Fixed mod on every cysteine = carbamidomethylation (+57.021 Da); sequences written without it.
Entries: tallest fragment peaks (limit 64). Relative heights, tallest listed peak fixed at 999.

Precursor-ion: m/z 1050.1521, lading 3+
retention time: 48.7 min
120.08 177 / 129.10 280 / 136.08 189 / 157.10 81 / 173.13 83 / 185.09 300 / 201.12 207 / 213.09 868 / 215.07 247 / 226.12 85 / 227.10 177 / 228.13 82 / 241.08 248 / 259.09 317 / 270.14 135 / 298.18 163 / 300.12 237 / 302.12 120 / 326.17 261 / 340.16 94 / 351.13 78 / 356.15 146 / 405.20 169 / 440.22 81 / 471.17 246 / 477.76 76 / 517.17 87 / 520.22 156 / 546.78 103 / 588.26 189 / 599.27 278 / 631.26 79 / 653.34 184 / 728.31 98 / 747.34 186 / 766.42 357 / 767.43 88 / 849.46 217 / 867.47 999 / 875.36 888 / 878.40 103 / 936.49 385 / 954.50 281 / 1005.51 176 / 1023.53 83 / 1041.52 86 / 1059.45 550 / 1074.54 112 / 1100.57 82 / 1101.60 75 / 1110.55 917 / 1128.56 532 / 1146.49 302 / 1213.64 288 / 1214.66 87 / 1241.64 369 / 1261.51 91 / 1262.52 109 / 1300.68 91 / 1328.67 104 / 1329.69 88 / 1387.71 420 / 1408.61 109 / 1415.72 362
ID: RPPSQSLTSSSLSSPDIFDSPSPEEDKEE
Assignment confidence: almost certain, 99%
Modifications: none
Formula: C132H206N34O55
Error: -0.7 ppm
Share of listed intensity explained: 76%
Bonds covered: 15 of 28
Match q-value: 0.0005
Taxon: Mus musculus
Neutral mass: 3147.434 Da
Residues whose order the peaks leave open: R1-S6, P15-F18, P21-S22, P23-E25, K27-E29
Identified fragments:
| m/z | ion |
|---|---|
| 405.20 | y3 |
| 520.22 | y4 |
| 875.36 | y7 |
| 1059.45 | y9 |
| 1146.49 | y10 |
| 1261.51 | y11 |
| 631.26 | y11++ |
| 653.34 | b6 |
| 766.42 | b7 |
| 867.47 | b8 |
| 954.50 | b9 |
| 477.76 | b9++ |
| 1041.52 | b10 |
| 1128.56 | b11 |
| 1241.64 | b12 |
| 1328.67 | b13 |
| 1415.72 | b14 |
| 259.09 | y2-H2O |
| 849.46 | b8-H2O |
| 936.49 | b9-H2O |
| 1023.53 | b10-H2O |
| 1110.55 | b11-H2O |
| 1100.57 | a11 |
| 1387.71 | a14 |
| 157.10 | internal PS-CO |
| 173.13 | internal SL-CO |
| 185.09 | internal PS |
| 201.12 | internal SL |
| 213.09 | internal PD |
| 227.10 | internal PE |
| 300.12 | internal SPD |
| 326.17 | internal PDI |
| 356.15 | internal PEE |
| 471.17 | internal PEED |
| 588.26 | internal PDIFD |
| 599.27 | internal PEEDK |
| 728.31 | internal PEEDKE |
| 120.08 | F immonium |

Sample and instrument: The sample under study is from Mus musculus. The sample was digested using trypsin. Recorded on Q Exactive HF.